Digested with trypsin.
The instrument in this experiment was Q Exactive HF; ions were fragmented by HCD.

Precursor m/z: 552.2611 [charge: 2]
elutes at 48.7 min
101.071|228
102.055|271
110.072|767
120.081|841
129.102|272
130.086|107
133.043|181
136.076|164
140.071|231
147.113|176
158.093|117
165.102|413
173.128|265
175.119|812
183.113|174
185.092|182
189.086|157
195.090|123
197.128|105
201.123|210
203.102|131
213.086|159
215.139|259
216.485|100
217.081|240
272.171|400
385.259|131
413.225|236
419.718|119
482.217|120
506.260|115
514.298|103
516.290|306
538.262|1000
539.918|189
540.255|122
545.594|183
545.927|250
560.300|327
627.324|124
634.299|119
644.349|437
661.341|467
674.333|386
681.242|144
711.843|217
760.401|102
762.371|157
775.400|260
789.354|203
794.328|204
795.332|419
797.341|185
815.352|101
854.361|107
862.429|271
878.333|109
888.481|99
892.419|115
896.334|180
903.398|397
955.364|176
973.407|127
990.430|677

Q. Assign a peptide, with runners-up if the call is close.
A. ISNDC[+57.0215]ELPR
P(correct): 0.99

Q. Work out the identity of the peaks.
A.
  175.119 y1
  272.171 y2
  385.259 y3
  514.298 y4
  674.333 y5
  789.354 y6
  903.398 y7
  990.430 y8
  201.123 b2
  158.093 y1-NH3
  973.407 y8-NH3
  183.113 b2-H2O
  173.128 a2
  102.055 imm. E
  133.043 imm. C(cam)

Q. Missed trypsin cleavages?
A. No missed cleavages.

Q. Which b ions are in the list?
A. b2.